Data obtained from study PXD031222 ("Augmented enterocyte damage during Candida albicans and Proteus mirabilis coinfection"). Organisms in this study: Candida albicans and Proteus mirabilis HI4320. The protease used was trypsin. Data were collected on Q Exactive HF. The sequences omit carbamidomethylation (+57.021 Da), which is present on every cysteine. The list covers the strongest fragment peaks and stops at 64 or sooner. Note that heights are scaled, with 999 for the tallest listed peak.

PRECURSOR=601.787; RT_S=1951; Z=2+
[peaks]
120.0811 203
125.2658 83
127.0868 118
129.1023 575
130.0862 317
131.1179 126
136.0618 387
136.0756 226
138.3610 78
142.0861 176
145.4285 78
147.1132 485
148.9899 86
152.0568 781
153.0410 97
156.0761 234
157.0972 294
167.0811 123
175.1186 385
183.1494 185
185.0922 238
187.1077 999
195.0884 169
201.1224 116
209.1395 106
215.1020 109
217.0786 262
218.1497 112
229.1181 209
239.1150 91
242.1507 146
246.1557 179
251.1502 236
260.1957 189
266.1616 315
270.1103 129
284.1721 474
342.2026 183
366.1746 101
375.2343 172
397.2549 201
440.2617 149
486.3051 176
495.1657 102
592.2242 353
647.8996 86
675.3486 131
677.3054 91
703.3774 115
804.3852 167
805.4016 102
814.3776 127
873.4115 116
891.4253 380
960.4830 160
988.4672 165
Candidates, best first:
* DVPSEYDIHK [very high]
Modifications: none; Molecular formula: C53H79N13O19; Calculated monoisotopic mass: 1201.5615 Da; Protein match: serine-type D-Ala-D-Ala carboxypeptidase (dacC, B4ET08); Location: 197-206; Taxon: Proteus mirabilis; Neutral mass: 1201.559 Da
Assignments:
a2+	187.1077
y1-H2O+	129.1023
y1+	147.1132
y2+	284.1721
y7+	891.4253
internal-PSEYD	592.2242
y1-NH3+	130.0862
y2-H2O+	266.1616
imm. Y	136.0756
y3+	397.2549
y6+	804.3852
y8+	988.4672
y5+	675.3486
y7-H2O+	873.4115
b2+	215.1020
internal-DIH	366.1746